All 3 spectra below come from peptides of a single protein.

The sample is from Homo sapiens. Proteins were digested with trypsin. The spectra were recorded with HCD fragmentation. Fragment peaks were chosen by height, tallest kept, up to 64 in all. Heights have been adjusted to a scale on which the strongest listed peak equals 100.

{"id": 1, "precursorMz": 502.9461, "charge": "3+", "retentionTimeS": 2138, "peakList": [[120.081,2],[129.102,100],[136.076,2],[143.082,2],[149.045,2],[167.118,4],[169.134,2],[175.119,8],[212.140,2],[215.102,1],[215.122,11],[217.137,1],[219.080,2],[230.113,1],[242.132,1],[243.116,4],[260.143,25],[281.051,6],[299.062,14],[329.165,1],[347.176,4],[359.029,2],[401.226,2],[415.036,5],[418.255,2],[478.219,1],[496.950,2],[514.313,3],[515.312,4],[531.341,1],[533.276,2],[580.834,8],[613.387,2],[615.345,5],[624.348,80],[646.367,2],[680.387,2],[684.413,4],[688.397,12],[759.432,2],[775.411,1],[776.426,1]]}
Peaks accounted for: 175.12 y1 +R, 418.26 y3 +SR, 531.34 y4 +L, 515.31 y9^2, 580.83 y10^2 +M, 624.35 y11^2 +S, 688.40 y12^2 +K, 260.14 b2 +MK, 347.18 b3 +S, 478.22 b4 +M, 401.23 y3-17, 514.31 y4-17, 684.41 y6-17, 615.35 y11-18^2, 242.13 b2-18, 243.12 b2-17, 329.17 b3-18, 219.08 internal-SM
Sequence: MKSMSQLAVLSRR
Chance of being right: 99%
Also possible: none in contention

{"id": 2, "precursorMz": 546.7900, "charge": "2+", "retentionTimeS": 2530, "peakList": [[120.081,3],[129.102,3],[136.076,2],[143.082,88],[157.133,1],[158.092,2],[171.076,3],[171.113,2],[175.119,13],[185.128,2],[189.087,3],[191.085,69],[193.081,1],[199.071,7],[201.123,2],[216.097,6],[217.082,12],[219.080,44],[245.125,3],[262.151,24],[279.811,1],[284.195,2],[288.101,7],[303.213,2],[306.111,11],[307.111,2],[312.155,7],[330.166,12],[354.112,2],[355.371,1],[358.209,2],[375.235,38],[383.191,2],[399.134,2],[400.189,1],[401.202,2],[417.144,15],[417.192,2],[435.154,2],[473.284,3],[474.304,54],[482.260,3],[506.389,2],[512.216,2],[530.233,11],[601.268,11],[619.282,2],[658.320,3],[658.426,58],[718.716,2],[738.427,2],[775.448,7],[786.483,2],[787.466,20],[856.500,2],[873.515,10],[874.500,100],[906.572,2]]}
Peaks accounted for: 175.12 y1 +R, 262.15 y2 +S, 375.24 y3 +L, 474.30 y4 +V, 658.43 y6 +LA, 787.47 y7 +Q(deam), 874.50 y8 +S, 219.08 b2 +SM, 306.11 b3 +S, 435.15 b4 +Q(deam), 619.28 b6 +LA, 158.09 y1-17, 245.13 y2-17, 358.21 y3-17, 288.10 b3-18, 417.14 b4-18, 530.23 b5-18, 601.27 b6-18, 191.09 a2, 157.13 internal-LA-28, 171.11 internal-AV, 185.13 internal-LA, 189.09 internal-SQ(deam)-28, 199.07 internal-SQ(deam)-18, 201.12 internal-LS, 217.08 internal-SQ(deam), 284.20 internal-LAV, 312.16 internal-SQ(deam)L-18, 330.17 internal-SQ(deam)L, 401.20 internal-SQ(deam)LA
Sequence: SMSQ(deam)LAVLSR
Chance of being right: 99%
Also possible: none in contention

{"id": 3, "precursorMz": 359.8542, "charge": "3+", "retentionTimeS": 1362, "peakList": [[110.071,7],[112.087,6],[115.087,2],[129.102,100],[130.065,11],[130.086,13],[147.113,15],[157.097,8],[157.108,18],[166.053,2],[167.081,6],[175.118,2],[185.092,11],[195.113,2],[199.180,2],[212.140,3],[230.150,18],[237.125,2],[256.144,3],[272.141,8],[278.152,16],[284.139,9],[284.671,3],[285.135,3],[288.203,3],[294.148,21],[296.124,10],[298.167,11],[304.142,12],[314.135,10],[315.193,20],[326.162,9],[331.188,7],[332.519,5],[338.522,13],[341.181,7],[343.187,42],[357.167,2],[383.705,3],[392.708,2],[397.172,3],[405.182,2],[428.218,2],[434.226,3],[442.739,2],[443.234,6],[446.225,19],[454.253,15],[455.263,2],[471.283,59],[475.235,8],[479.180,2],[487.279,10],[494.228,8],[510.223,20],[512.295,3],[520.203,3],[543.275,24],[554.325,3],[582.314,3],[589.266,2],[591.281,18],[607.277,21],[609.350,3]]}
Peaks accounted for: 147.11 y1 +K, 294.15 y2 +M(ox), 510.22 y4 +SE, 607.28 y5 +P, 304.14 y5^2, 343.19 b2 +RW, 471.28 b3 +K, 284.67 b4^2 +P, 392.71 b6^2 +SE, 129.10 y1-18, 130.09 y1-17, 230.15 y2-64, 405.18 y3-18, 446.23 y4-64, 543.28 y5-64, 589.27 y5-18, 272.14 y5-64^2, 326.16 b2-17, 454.25 b3-17, 383.71 b6-18^2, 315.19 a2, 338.52 precursor-64^3, 296.12 internal-PSE-18, 314.14 internal-PSE, 112.09 imm. R-17
Sequence: RWKPSEM(ox)K
Chance of being right: 98%
Also possible: none in contention

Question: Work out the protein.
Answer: Ubiquitin carboxyl-terminal hydrolase 47 (USP47, Q96K76).

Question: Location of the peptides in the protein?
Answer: MKSMSQLAVLSRR (1219-1231), SMSQLAVLSR (1221-1230), RWKPSEMK (1231-1238).

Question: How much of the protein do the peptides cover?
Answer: The covered part amounts to 20 of 1375 residues (1%).